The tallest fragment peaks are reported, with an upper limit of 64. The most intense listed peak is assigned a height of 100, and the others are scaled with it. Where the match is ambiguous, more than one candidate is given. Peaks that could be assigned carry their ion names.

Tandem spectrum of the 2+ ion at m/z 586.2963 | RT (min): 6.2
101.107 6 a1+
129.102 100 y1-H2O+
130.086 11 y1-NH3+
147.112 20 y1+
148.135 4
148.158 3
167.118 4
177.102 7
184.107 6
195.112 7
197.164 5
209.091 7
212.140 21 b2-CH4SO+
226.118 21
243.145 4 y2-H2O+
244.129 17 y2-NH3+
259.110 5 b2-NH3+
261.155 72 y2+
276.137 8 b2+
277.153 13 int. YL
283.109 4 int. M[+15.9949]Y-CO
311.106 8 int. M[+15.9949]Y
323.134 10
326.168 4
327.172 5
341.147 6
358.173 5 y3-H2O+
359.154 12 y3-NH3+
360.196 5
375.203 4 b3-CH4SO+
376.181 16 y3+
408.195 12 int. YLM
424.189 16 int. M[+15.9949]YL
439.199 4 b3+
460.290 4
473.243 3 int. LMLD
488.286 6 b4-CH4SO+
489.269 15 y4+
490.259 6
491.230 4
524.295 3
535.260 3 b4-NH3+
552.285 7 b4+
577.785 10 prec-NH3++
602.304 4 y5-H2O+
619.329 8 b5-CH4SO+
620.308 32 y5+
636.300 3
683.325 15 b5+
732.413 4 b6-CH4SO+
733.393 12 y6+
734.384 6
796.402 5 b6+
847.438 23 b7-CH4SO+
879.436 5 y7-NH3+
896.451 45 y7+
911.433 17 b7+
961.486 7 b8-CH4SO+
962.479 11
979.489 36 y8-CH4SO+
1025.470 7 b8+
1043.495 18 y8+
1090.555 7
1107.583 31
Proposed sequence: KM[+15.9949]YLMLDNK
Estimated probability: 0.99
Elemental formula: C51H86N12O15S2 | Bond coverage: 8 of 8 | Observed mass: 1170.578 Da | Residues whose order the peaks leave open: none

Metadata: Enzymatic digestion was performed using trypsin. Recorded on Orbitrap Fusion Lumos.